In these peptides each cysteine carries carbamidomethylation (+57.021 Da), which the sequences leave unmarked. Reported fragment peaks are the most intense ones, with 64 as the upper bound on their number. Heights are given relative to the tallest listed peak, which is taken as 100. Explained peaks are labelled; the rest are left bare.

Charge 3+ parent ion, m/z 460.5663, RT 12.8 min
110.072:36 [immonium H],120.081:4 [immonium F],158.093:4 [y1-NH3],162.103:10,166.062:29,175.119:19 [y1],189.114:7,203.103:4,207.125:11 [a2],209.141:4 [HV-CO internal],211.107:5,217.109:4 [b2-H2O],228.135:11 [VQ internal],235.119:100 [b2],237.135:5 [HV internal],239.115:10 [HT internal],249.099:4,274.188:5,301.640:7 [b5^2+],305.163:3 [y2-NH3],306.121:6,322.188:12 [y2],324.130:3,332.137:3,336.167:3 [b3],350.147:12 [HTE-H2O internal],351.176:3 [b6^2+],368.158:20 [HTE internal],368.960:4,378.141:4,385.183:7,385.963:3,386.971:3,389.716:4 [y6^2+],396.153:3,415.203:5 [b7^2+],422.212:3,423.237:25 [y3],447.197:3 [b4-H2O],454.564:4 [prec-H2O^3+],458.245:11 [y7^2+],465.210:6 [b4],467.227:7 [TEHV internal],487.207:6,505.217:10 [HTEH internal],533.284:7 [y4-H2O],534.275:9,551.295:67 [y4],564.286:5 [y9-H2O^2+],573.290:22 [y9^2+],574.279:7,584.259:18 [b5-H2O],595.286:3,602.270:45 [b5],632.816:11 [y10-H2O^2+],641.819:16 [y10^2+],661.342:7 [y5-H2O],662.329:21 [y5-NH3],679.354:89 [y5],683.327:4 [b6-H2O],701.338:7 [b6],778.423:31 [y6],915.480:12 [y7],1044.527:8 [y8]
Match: PHTEHVQQTFR (confidence 0.99)
Calculated mass: 1378.6742 Da; Explained intensity: 85%; Cleavages seen: 10 of 10; Taxon: Homo sapiens; Observed mass: 1378.677 Da; Residues whose order the peaks leave open: none

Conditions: The sample comes from Homo sapiens. The data were collected using HCD fragmentation.